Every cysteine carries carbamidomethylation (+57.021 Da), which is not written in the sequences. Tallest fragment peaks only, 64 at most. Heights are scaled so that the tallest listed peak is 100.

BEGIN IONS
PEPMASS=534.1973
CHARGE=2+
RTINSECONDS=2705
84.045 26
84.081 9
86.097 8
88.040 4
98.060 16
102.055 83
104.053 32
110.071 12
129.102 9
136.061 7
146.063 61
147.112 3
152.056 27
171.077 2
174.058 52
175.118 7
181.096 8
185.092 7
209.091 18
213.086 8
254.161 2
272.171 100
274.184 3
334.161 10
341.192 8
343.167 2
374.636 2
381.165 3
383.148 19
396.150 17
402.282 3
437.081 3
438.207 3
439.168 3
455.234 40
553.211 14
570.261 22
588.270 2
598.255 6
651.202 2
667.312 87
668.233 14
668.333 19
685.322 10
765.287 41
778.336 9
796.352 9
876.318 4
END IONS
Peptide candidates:
- [Acetyl]-MEPDNS[Phospho]PR: 0.99
PTMs: acetylation on the N-terminus and phosphorylation on S6
Chemical formula: C39H63N12O19PS
Error: +0.9 ppm
Explained intensity: 76%
Bond coverage: 7 of 7
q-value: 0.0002
From protein: Protein phosphatase 1 regulatory subunit 1A (Ppp1r1a, P19103)
Position in protein: 1-8
Observed mass: 1066.380 Da
Stretches of unproven order: none
Fragment ions: 84.045 [immonium E-H2O], 88.040 [immonium D], 102.055 [immonium E], 104.053 [immonium M], 146.063 [a1], 174.058 [b1], 175.118 [y1], 185.092 [internal PD-CO], 213.086 [internal PD], 254.161 [y2-H2O], 272.171 [y2], 334.161 [y6-H3PO4(2+)], 341.192 [y3-H3PO4], 374.636 [y6-NH3(2+)], 383.148 [y6(2+)], 439.168 [y3], 455.234 [y4-H3PO4], 553.211 [y4], 570.261 [y5-H3PO4], 667.312 [y6-H3PO4], 668.233 [y5], 765.287 [y6], 796.352 [y7-H3PO4], 876.318 [y7-H2O]

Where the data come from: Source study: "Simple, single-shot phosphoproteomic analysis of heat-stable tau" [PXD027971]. The study covers Macaca mulatta and Rattus norvegicus. Proteins were cut into peptides with trypsin. The data come from Q Exactive.